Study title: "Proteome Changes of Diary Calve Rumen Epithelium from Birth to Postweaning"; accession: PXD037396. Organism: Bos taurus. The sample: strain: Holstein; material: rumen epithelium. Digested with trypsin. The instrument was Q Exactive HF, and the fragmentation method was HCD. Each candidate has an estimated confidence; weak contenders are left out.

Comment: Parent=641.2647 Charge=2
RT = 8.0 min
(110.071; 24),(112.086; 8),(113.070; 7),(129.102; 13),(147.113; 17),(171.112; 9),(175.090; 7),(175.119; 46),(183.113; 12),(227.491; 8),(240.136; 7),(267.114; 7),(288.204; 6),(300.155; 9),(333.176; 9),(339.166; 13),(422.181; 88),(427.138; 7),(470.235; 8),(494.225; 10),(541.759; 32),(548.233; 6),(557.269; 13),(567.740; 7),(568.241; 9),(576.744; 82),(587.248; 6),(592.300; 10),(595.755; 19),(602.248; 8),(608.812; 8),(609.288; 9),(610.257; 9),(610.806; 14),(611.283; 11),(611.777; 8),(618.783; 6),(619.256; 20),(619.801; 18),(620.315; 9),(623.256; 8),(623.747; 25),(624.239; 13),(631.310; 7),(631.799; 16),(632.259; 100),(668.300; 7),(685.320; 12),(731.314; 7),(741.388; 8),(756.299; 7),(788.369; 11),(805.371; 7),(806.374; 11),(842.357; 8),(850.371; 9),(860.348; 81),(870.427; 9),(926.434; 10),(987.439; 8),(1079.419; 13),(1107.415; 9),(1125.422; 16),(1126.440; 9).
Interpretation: unassigned
Measured neutral mass: 1280.515 Da